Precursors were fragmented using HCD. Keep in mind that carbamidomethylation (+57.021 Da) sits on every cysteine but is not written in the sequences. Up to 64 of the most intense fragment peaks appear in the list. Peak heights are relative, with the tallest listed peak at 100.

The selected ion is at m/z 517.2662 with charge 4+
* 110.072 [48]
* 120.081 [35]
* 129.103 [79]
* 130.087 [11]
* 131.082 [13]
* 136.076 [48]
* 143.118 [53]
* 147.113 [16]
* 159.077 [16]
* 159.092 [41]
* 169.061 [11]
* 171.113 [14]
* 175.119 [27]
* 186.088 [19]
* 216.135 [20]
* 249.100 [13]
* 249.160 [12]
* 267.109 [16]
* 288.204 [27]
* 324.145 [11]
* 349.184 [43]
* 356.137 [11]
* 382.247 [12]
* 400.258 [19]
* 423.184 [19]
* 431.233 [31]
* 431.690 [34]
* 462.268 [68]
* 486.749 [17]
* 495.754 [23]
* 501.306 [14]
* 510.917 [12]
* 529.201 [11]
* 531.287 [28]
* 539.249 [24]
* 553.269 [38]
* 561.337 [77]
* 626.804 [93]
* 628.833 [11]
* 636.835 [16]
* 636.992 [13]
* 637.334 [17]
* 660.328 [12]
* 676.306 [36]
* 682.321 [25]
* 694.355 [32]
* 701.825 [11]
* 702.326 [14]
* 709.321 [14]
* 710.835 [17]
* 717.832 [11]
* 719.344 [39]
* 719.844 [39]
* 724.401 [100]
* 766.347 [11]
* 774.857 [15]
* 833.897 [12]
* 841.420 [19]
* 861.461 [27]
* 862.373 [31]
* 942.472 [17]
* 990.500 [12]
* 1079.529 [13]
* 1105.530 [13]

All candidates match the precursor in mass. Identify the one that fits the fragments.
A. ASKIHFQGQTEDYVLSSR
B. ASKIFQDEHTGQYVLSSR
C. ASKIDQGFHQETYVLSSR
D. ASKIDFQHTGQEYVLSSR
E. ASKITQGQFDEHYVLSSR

Candidate E. The b and y ions that match come to 8 for A, 8 for B, 8 for C, 8 for D and 17 for E.

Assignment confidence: near certain
Ion assignments: {"y1": 175.12, "y3": 349.18, "y4": 462.27, "y5": 561.34, "y6": 724.40, "y7": 861.46, "y7^2+": 431.23, "y8": 990.50, "y8^2+": 495.75, "y9": 1105.53, "y9^2+": 553.27, "y10^2+": 626.80, "y12^2+": 719.34, "y14^2+": 833.90, "b2": 159.08, "b4": 400.26, "b5": 501.31, "y8-18^2+": 486.75, "y11-17^2+": 682.32, "y12-17^2+": 710.84, "y13-17^2+": 774.86, "b4-18": 382.25, "a2": 131.08, "QG internal": 186.09, "SK internal": 216.14, "EH-18 internal": 249.10, "EH internal": 267.11, "imm H": 110.07, "imm F": 120.08, "imm Y": 136.08, "y12^2+ 13C": 719.84}